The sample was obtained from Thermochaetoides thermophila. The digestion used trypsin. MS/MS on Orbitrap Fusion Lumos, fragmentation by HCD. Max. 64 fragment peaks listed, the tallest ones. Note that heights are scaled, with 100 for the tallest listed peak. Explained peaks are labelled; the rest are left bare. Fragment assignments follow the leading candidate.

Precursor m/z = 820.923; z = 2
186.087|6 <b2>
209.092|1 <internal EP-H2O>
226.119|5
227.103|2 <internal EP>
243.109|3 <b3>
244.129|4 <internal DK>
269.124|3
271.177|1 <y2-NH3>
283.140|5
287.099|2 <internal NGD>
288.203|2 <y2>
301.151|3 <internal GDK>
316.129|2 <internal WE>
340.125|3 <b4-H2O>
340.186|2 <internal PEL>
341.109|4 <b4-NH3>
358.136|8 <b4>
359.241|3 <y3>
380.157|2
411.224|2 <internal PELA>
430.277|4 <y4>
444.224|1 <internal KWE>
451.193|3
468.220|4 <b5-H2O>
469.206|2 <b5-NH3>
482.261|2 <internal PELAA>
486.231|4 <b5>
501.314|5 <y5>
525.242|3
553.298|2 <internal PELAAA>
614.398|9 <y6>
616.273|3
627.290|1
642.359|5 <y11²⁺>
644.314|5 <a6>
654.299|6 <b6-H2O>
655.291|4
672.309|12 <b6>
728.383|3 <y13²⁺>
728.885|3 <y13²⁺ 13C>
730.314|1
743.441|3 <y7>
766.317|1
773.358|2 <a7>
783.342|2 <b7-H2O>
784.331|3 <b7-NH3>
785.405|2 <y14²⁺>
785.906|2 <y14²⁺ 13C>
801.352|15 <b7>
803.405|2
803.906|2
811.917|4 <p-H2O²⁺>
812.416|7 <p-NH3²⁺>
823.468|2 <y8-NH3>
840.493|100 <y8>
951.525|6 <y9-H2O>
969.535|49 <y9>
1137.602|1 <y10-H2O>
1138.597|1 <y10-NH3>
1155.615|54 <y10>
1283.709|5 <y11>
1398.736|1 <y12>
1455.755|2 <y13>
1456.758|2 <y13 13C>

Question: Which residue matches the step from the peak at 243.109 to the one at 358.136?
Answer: Gap: 115.027 | Match: aspartate (D) | Residue mass: 115.027

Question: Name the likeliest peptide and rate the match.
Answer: ANGDKWEPELAAAIR
Confidence in the match: very high